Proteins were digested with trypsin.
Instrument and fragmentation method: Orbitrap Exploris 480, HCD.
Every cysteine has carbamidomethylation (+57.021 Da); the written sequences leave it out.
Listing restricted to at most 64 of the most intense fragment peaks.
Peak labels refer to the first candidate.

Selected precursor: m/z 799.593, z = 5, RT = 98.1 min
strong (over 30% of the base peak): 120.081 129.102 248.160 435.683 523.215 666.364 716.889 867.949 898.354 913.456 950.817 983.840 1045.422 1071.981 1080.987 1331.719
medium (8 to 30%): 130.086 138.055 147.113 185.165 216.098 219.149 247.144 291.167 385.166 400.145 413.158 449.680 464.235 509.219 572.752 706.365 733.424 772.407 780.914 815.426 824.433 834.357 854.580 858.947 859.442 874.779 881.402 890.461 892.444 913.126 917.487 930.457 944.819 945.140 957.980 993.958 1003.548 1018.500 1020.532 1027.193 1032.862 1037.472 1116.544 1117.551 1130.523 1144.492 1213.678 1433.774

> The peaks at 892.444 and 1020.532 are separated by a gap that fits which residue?
Delta = 128.088; match: lysine (K) (residue mass 128.095).

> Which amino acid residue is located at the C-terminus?
Lysine, written K.

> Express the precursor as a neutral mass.
The calculation (m/z − 1.00728) × 5 returns 3992.929 Da.

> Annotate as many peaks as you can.
147.113 [y1]; 248.160 [y2]; 464.235 [y4]; 706.365 [y6]; 892.444 [y7]; 1020.532 [y8]; 1331.719 [y11]; 666.364 [y11++]; 716.889 [y12++]; 780.914 [y13++]; 824.433 [y14++]; 867.949 [y15++]; 917.487 [y16++]; 874.779 [y23+++]; 913.126 [y24+++]; 950.817 [y25+++]; 983.840 [y26+++]; 1032.862 [y27+++]; 413.158 [b4]; 400.145 [b7++]; 898.354 [b8]; 449.680 [b8++]; 1045.422 [b9]; 523.215 [b9++]; 1144.492 [b10]; 572.752 [b10++]; 1037.472 [b18++]; 1080.987 [b19++]; 1130.523 [b20++]; 129.102 [y1-H2O]; 130.086 [y1-NH3]; 772.407 [y13-NH3++]; 815.426 [y14-H2O++]; 858.947 [y15-H2O++]; 859.442 [y15-NH3++]; 834.357 [b8-CH4SO]; 1071.981 [b19-H2O++]; 385.166 [a4]; 216.098 [int(SQ)]; 219.149 [int(VF-CO)]; 247.144 [int(VF)]; 120.081 [Imm-F]; 913.456 [y24+++ isotope]

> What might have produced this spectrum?
1. AM(+15.99)GHPCEVFVIDTRTIDDSVSSQTPTLKWEITDTK | secure, 99%

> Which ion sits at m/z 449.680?
m/z 449.680 is identified as b8++, representing the first 8 residues (AMGHPCEV), charge 2+.

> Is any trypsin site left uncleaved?
Missed after R14 and K28; count 2.

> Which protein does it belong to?
Eukaryotic translation initiation factor 3 subunit I (LOC113494477, A0A7E5VK21), residues 115 to 149.